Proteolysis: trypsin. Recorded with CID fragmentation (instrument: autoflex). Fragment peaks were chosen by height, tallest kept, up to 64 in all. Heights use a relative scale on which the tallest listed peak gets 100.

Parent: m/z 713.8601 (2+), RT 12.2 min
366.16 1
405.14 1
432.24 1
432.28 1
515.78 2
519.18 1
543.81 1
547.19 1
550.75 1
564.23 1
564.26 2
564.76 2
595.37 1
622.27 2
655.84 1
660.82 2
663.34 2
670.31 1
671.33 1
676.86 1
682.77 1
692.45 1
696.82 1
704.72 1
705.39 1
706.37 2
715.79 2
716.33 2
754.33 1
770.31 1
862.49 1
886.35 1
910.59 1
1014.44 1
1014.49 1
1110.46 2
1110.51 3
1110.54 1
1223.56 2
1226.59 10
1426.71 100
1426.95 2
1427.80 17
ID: TVVIH[+57.0215]DGTDDLGK
Match probability: 20%
Could also be: TVVIHDGTD[+57.0215]DLGK (10%); TVVIHD[+57.0215]GTDDLGK (10%); something else (60%)
Same sequence; the site is what is uncertain.
Observed mass: 1425.706 Da
Fragment matches, taking the likeliest candidate:
* 432.24 = y4
* 564.26 = y10++
* 663.34 = y12++
* 1014.44 = y9
* 1110.51 = b10
* 1223.56 = b11
* 1226.59 = y11
* 1426.71 = parent